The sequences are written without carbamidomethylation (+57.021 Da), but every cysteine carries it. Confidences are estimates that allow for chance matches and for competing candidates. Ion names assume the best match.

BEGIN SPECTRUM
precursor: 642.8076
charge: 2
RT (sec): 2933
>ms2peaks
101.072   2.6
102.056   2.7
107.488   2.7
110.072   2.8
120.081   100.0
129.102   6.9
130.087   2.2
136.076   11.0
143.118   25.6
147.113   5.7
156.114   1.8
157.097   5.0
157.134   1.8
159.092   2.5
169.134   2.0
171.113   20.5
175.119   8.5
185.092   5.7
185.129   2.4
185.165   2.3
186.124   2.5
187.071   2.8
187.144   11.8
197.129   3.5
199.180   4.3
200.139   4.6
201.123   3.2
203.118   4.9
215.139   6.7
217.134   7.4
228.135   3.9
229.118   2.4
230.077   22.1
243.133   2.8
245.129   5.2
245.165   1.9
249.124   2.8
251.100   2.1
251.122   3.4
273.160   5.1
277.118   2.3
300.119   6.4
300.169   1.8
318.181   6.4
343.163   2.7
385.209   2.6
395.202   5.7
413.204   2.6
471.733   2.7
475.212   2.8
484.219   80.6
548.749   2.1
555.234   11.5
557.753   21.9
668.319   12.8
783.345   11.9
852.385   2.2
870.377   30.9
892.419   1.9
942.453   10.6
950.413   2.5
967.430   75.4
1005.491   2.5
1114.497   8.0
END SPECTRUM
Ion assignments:
120.081: imm. F
136.076: imm. Y
143.118: a_2
157.097: internal PS-CO
171.113: b_2
175.119: y_1
185.092: internal PS
201.123: internal DI-CO
217.134: internal FP-CO
229.118: internal DI
245.129: internal FP
300.119: internal PSD
300.169: b_3-H2O
318.181: b_3
395.202: y_3
413.204: internal PSDI
475.212: y_8-H2O++
484.219: y_8++
548.749: y_9-H2O++
555.234: y_4
557.753: y_9++
668.319: y_5
783.345: y_6
870.377: y_7
967.430: y_8
1114.497: y_9
Peptide candidates:
  GIFPSDICGYR (prob. 99%)
Monoisotopic mass: 1283.5969 Da
Precursor error: +2.9 ppm
Share of listed intensity explained: 76%
Bond coverage: 8 of 10
Protein match: Serine protease snake-like (PSYICH_LOCUS2732, A0A9P0CNJ2)
Taxon: Psylliodes chrysocephalus

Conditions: Source organism: Psylliodes chrysocephalus. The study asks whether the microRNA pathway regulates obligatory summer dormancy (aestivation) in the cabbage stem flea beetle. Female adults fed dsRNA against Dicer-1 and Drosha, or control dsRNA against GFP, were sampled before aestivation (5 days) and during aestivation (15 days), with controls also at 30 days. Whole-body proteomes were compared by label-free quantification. Digestion: trypsin. Instrument: Q Exactive, HCD.